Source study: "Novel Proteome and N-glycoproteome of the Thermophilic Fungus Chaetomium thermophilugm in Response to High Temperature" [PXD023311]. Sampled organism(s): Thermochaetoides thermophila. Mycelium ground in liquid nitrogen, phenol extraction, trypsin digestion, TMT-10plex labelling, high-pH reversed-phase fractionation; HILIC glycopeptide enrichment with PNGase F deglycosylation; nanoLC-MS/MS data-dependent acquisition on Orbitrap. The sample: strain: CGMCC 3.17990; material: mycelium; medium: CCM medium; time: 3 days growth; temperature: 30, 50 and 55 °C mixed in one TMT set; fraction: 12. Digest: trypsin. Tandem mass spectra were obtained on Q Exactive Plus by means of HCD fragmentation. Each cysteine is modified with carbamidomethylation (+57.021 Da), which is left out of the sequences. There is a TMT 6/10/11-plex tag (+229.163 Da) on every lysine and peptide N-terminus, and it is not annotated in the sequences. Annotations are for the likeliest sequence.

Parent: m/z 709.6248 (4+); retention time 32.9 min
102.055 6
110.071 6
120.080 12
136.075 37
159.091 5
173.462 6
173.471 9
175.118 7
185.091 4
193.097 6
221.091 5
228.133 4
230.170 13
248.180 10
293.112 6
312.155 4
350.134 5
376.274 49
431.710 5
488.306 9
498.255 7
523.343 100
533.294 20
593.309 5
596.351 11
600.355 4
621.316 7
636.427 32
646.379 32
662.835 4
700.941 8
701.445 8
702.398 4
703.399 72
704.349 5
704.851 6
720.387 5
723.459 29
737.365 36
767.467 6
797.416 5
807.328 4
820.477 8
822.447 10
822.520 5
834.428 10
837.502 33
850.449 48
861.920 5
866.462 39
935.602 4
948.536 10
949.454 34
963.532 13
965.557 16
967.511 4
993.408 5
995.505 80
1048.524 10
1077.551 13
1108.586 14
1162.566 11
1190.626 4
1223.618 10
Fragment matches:
y1	376.27
y2	523.34
y3	636.43
y4	723.46
y5	837.50
y6	965.56
b3	533.29
b4	646.38
b5	703.40
b6	866.46
b7	995.51
b8	1108.59
b9	1223.62
y5-NH3	820.48
y6-NH3	948.54
a7	967.51
int. GY-CO	193.10
int. GY	221.09
int. YE	293.11
int. GYE	350.13
immonium E	102.06
immonium F	120.08
immonium Y	136.08
tag ion	230.17
Suggested sequence: MTALGYEIDTTSSGTLQNSLFK
Match confidence: 0.99
Other contenders: none
Modified residues: only the fixed ones | Precursor mass error: -2.7 ppm | Intensity explained: 63% | Residues the ladder does not order: M1-A3, T10-L16